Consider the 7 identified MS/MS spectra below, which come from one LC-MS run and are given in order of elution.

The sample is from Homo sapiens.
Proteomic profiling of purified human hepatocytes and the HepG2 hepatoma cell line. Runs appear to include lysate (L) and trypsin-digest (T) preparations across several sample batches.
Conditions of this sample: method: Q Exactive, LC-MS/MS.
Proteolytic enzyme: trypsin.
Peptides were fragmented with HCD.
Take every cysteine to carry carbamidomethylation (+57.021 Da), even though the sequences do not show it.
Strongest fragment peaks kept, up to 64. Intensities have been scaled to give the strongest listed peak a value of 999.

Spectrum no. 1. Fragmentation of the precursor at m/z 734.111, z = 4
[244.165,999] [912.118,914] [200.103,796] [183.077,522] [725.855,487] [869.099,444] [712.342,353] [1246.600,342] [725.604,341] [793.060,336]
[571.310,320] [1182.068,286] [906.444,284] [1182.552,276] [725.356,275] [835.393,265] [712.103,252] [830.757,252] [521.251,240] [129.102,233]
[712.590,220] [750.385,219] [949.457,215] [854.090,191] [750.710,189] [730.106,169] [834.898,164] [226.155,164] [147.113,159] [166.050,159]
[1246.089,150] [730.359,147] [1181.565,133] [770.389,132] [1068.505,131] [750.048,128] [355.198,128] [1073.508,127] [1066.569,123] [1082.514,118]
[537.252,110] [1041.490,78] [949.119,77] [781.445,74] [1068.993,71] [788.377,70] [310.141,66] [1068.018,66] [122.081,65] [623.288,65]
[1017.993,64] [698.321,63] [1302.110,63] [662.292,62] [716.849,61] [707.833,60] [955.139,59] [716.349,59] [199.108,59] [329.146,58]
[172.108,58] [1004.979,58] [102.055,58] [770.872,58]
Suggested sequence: AQEDLEGRTQHETTRDPSTPLPTEPK
Match confidence: 90%
Monoisotopic mass: 2932.4163 Da
Protein: Solute carrier family 23 member 1 (SLC23A1, Q9UHI7)
Species: Homo sapiens
Neutral mass: 2932.415 Da
Identified fragments: y_1 = 147.113; y_2 = 244.165; y_5 = 571.310; y_7 = 781.445; y_10 = 1066.569; y_20^3+ = 750.048; y_21^3+ = 793.060; y_22^3+ = 830.757; y_23^3+ = 869.099; y_24^3+ = 912.118; y_25^4+ = 716.349; b_2 = 200.103; b_3 = 329.146; b_16^3+ = 623.288; b_21^2+ = 1182.068; b_21^3+ = 788.377; y_1-18 = 129.102; y_2-18 = 226.155; y_3-18 = 355.198; b_2-17 = 183.077; a_2 = 172.108; internal TP = 199.108; E immonium = 102.055; y_20^3+ iso1 = 750.385

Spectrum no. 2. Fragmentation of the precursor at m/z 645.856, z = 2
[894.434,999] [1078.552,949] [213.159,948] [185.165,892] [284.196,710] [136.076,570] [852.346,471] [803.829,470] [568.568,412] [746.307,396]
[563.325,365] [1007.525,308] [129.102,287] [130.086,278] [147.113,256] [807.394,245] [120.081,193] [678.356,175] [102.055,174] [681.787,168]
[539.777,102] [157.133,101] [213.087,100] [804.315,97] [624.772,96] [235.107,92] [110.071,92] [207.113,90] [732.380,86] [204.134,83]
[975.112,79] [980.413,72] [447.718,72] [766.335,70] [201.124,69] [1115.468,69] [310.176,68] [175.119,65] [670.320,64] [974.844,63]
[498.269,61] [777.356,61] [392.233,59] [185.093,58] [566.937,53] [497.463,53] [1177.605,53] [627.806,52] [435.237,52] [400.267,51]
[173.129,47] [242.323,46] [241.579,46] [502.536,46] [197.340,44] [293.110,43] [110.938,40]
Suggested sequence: IVAISEDYPRK
Match confidence: 99%
Monoisotopic mass: 1289.6980 Da
Protein: Desmoglein-2 (DSG2, Q14126)
Species: Homo sapiens
Neutral mass: 1289.697 Da
Identified fragments: y_1 = 147.113; y_3 = 400.267; y_4 = 563.325; y_5 = 678.356; y_6 = 807.394; y_7 = 894.434; y_7^2+ = 447.718; y_8 = 1007.525; y_9 = 1078.552; y_9^2+ = 539.777; b_2 = 213.159; b_3 = 284.196; y_1-18 = 129.102; y_1-17 = 130.086; a_2 = 185.165; internal IS-28 = 173.129; internal IS = 201.124; E immonium = 102.055; Y immonium = 136.076

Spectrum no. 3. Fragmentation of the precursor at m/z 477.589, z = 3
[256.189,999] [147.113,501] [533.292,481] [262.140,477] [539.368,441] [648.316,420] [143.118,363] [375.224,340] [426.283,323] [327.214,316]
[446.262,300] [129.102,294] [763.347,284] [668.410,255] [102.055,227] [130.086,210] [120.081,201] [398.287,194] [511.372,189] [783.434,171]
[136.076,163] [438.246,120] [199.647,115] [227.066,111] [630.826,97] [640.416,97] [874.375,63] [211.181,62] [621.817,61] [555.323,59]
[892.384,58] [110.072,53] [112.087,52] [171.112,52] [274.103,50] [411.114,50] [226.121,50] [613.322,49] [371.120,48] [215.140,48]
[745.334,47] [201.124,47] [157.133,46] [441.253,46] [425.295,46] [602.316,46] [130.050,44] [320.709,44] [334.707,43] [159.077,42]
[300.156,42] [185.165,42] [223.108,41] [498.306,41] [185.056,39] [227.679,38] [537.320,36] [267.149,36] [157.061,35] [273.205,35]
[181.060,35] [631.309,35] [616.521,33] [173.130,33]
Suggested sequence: GLRVLEDN[+0.9840]SALDK
Match confidence: 99%
Monoisotopic mass: 1429.7413 Da
Protein: Dipeptidyl peptidase 4 (DPP4, P27487)
Species: Homo sapiens
Neutral mass: 1429.745 Da
Identified fragments: y_1 = 147.113; y_2 = 262.140; y_3 = 375.224; y_4 = 446.262; y_5 = 533.292; y_5^2+ = 267.149; y_6 = 648.316; y_7 = 763.347; y_8 = 892.384; y_11^2+ = 630.826; b_2 = 171.112; b_3 = 327.214; b_4 = 426.283; b_5 = 539.368; b_6 = 668.410; b_6^2+ = 334.707; b_7 = 783.434; y_1-18 = 129.102; y_1-17 = 130.086; y_7-18 = 745.334; y_8-18 = 874.375; y_11-18^2+ = 621.817; a_2 = 143.118; a_4 = 398.287; a_5 = 511.372; a_6 = 640.416; internal SA = 159.077; internal N[+0.9840]SA = 274.103; internal ALD = 300.156; internal RVLE = 498.306; E immonium = 102.055; R-17 immonium = 112.087

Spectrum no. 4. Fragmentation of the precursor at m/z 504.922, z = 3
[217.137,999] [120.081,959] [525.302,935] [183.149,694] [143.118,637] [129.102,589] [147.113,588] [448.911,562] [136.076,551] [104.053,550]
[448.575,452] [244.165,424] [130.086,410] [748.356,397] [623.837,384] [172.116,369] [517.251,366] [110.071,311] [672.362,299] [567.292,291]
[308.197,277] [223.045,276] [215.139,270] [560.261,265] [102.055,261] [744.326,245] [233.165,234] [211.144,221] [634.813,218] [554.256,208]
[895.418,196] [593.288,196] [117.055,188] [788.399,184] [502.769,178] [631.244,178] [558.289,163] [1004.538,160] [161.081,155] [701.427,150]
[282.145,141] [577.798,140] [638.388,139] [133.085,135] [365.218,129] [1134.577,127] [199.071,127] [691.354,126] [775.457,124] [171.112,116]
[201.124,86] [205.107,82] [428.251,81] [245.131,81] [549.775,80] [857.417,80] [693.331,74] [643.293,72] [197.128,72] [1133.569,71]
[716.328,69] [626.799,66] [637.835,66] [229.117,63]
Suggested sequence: MLNTN[+0.9840]YHLPPSPK
Match confidence: 85%
Alternative assignments: MLN[+0.9840]TNYHLPPSPK (15%)
These differ only in where the modification sits.
Monoisotopic mass: 1511.7443 Da
Protein: ATP synthase F(0) complex subunit 8 (MT-ATP8, P03928)
Species: Homo sapiens
Neutral mass: 1511.744 Da
Identified fragments for the leading candidate: y_1 = 147.113; y_2 = 244.165; y_4 = 428.251; y_5 = 525.302; y_6 = 638.388; y_7 = 775.457; y_10^2+ = 577.798; y_11^2+ = 634.813; y_12^2+ = 691.354; b_2 = 245.131; y_1-18 = 129.102; y_1-17 = 130.086; a_2 = 217.137; internal PPS = 282.145; internal LPP = 308.197; M immonium = 104.053; H immonium = 110.071; Y immonium = 136.076

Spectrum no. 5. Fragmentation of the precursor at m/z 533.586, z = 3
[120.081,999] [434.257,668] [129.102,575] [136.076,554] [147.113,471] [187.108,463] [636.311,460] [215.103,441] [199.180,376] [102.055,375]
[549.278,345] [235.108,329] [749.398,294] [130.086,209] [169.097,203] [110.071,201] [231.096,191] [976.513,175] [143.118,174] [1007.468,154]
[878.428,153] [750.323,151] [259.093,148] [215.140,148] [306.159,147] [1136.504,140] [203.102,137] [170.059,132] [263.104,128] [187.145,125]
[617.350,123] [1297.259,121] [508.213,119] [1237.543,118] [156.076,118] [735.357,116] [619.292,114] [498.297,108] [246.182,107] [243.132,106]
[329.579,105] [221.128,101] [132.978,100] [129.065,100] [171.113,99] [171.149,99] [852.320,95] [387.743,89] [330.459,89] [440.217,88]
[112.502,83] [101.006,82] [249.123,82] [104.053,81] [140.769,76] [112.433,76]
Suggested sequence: VDFTEEEISN[+0.9840]MRK
Match confidence: 99%
Monoisotopic mass: 1597.7294 Da
Protein: Ras GTPase-activating-like protein IQGAP2 (IQGAP2, Q13576)
Species: Homo sapiens
Neutral mass: 1597.736 Da
Identified fragments: y_1 = 147.113; y_3 = 434.257; y_4 = 549.278; y_5 = 636.311; y_6 = 749.398; y_7 = 878.428; y_8 = 1007.468; y_9 = 1136.504; y_10^2+ = 619.292; y_12^2+ = 750.323; b_2 = 215.103; y_1-18 = 129.102; y_1-17 = 130.086; a_2 = 187.108; internal TE-28 = 203.102; internal EI-28 = 215.140; internal FT-28 = 221.128; internal TE = 231.096; internal EI = 243.132; internal FT = 249.123; internal EE = 259.093; E immonium = 102.055; M immonium = 104.053; F immonium = 120.081

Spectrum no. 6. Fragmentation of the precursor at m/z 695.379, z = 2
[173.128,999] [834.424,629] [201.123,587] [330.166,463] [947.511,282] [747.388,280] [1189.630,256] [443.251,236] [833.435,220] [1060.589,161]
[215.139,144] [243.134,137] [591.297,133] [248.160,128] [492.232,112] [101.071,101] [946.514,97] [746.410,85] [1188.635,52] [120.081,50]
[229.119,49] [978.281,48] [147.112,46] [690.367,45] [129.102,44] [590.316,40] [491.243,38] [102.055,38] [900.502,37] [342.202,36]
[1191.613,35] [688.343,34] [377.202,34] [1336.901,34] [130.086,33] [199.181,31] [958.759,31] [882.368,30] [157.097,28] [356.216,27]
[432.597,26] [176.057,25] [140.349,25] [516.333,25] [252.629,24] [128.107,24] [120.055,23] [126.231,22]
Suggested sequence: TVELLSGVVDQ[+0.9840]TK
Match confidence: 99%
Monoisotopic mass: 1388.7399 Da
Protein: Electrogenic aspartate/glutamate antiporter SLC25A13, mitochondrial (SLC25A13, Q9UJS0)
Species: Homo sapiens
Neutral mass: 1388.743 Da
Identified fragments: y_1 = 147.112; y_2 = 248.160; y_3 = 377.202; y_4 = 492.232; y_5 = 591.297; y_6 = 690.367; y_7 = 747.388; y_8 = 834.424; y_9 = 947.511; y_10 = 1060.589; y_11 = 1189.630; b_2 = 201.123; b_3 = 330.166; b_4 = 443.251; y_1-18 = 129.102; y_1-17 = 130.086; a_2 = 173.128; internal GV = 157.097; internal EL-28 = 215.139; internal VE = 229.119; internal EL = 243.134; internal VEL = 342.202; internal ELL = 356.216; E immonium = 102.055

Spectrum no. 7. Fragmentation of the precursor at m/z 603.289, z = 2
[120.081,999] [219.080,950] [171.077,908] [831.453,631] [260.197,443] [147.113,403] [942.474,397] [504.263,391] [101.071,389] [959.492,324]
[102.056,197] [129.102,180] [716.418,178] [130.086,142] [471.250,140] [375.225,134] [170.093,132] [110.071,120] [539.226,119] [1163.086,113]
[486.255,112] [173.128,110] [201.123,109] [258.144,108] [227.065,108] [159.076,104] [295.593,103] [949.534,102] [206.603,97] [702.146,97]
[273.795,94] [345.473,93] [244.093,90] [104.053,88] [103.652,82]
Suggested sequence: N[+0.9840]MQDLVEDLK
Match confidence: 99%
Monoisotopic mass: 1204.5646 Da
Neutral mass: 1204.563 Da
Identified fragments: y_1 = 147.113; y_2 = 260.197; y_3 = 375.225; y_4 = 504.263; y_6 = 716.418; y_7 = 831.453; y_8 = 959.492; y_1-18 = 129.102; y_1-17 = 130.086; y_4-18 = 486.255; y_8-17 = 942.474; y_8-18^2+ = 471.250; a_2 = 219.080; internal QD = 244.093; Q immonium = 101.071; E immonium = 102.056; M immonium = 104.053